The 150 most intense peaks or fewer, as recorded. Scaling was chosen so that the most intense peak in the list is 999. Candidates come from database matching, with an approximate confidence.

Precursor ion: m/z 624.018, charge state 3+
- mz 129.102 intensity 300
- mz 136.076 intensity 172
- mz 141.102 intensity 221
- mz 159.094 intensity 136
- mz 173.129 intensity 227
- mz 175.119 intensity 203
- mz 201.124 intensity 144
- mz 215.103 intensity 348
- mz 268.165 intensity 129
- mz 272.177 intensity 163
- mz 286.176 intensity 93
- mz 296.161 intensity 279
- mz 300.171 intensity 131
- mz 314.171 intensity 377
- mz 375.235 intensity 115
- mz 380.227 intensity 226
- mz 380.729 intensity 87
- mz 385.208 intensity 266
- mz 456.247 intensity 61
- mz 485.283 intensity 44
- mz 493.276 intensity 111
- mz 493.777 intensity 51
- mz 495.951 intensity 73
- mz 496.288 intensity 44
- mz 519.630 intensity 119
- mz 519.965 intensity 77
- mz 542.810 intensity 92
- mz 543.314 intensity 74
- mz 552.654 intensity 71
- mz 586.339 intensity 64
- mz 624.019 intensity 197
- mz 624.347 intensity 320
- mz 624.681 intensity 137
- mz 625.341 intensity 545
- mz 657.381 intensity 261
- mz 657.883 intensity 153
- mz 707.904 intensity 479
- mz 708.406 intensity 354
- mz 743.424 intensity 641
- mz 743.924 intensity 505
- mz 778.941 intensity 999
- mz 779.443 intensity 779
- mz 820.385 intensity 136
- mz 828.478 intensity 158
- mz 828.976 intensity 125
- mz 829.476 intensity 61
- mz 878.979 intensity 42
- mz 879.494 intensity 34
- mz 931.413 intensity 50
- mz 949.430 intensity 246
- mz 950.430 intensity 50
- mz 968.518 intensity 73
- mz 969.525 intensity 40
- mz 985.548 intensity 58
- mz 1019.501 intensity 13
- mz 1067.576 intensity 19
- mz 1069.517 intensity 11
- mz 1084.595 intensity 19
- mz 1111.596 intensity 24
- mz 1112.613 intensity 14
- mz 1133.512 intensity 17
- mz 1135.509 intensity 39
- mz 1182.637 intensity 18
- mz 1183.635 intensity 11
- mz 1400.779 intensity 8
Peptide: [Acetyl]-ATVAATTKVPEIRDVTR (prob. 0.99)
Chemical formula: C80H140N24O27
Calculated mass: 1869.0320 Da
Matched intensity: 76%
Precursor neutral mass: 1869.032 Da
Matched peaks: {"175.12": "y(1) +R", "375.24": "y(3) +VT", "380.23": "y(6)++ +IRD", "985.55": "y(8) +PE", "493.28": "y(8)++", "542.81": "y(9)++ +V", "657.38": "y(11)++ +TK", "707.90": "y(12)++ +T", "743.42": "y(13)++ +A", "778.94": "y(14)++ +A", "519.63": "y(14)+++", "828.48": "y(15)++ +V", "552.65": "y(15)+++", "586.34": "y(16)+++ +T", "215.10": "b(2) +[Acetyl]-AT", "314.17": "b(3) +V", "385.21": "b(4) +A", "456.25": "b(5) +A", "1111.60": "b(11)", "968.52": "y(8)-NH3", "296.16": "b(3)-H2O", "286.18": "a(3)", "624.02": "p+++", "173.13": "int TV-CO", "201.12": "int TV", "496.29": "int PEIR", "380.73": "y(6)++ isotope", "493.78": "y(8)++ isotope", "519.97": "y(14)+++ isotope", "543.31": "y(9)++ isotope", "624.35": "p+++ isotope", "624.68": "p+++ 2nd isotope", "657.88": "y(11)++ isotope", "708.41": "y(12)++ isotope", "743.92": "y(13)++ isotope", "779.44": "y(14)++ isotope", "828.98": "y(15)++ isotope", "829.48": "y(15)++ 2nd isotope", "969.53": "y(8)-NH3 isotope"}

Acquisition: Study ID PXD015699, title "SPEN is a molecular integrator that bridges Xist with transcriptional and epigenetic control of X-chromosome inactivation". Species sampled: Mus musculus. Experimental condition: material: nuclear extract; extract: GFP-trap immunoprecipitate. Digestion enzyme: trypsin. Instrument = Q Exactive HF-X; fragmentation = HCD.